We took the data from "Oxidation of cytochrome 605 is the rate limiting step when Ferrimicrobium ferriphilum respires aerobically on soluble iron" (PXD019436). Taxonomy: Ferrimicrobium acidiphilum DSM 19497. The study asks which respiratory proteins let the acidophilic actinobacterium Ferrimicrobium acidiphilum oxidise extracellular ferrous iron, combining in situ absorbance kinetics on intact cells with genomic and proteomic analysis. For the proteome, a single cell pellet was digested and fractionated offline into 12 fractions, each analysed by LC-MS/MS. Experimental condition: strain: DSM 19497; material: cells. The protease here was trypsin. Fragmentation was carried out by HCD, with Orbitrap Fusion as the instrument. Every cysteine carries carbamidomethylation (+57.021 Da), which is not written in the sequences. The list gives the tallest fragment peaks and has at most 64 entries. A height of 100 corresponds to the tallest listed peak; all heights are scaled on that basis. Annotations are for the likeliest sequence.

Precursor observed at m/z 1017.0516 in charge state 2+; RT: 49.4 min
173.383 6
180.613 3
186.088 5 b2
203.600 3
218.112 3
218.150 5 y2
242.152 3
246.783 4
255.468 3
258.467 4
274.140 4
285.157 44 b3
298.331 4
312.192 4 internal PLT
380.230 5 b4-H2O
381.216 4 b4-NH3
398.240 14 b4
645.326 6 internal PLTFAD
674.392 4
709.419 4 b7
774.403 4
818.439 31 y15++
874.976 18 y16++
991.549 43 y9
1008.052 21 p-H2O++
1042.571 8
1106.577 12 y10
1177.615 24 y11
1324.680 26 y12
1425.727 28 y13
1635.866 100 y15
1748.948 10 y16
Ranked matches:
#1 QGVLPLTFADPATYDLIAK, high, 99%
Mass error: +0.3 ppm
Share of listed intensity explained: 89%
Neutral mass: 2032.089 Da